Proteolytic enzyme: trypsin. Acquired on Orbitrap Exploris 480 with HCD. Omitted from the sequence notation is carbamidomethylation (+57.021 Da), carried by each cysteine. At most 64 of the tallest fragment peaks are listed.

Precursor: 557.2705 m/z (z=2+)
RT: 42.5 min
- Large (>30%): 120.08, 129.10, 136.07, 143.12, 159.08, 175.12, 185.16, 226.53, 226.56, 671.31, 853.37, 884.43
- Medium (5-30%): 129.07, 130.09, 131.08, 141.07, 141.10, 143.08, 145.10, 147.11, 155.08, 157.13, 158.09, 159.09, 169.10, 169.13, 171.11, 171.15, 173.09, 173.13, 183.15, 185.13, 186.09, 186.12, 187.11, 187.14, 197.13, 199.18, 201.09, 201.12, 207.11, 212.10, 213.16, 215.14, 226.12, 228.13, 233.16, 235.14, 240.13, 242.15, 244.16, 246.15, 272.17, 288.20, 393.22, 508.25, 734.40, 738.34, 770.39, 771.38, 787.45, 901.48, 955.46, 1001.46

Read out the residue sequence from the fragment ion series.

At charge 2+, a precursor m/z of 557.2705 gives a neutral mass of 1112.526 Da.

y ladder, read from the C-terminal end, beginning with water plus a proton (19.018):
y1 175.12: +156.10 = R
y2 246.15: +71.03 = A
y3 393.22: +147.07 = F
y4 508.25: +115.03 = D
y5 671.31: +163.06 = Y
y6 770.39: +99.08 = V
y7 884.43: +114.04 = N
y8 955.46: +71.03 = A
Final y -> MH+: 158.07 = maybe A + S, or G + T; order not shown

Reading, N- to C-terminus: <158.07>ANVYDFAR (unresolved stretches are given as masses).

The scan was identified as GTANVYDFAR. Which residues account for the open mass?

- GT: calculated 158.069, observed 158.07
Total: 1112.525 Da calculated, 1112.526 Da from the precursor.

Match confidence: 0.99
Fragment assignments: {"imm(F)": 120.08, "a2": 131.08, "imm(Y)": 136.07, "b2-H2O": 141.07, "y1-NH3": 158.09, "b2": 159.08, "y1": 175.12, "b3-H2O": 212.10, "y2": 246.15, "y3": 393.22, "y4": 508.25, "y5": 671.31, "y6": 770.39, "y7": 884.43, "y8": 955.46}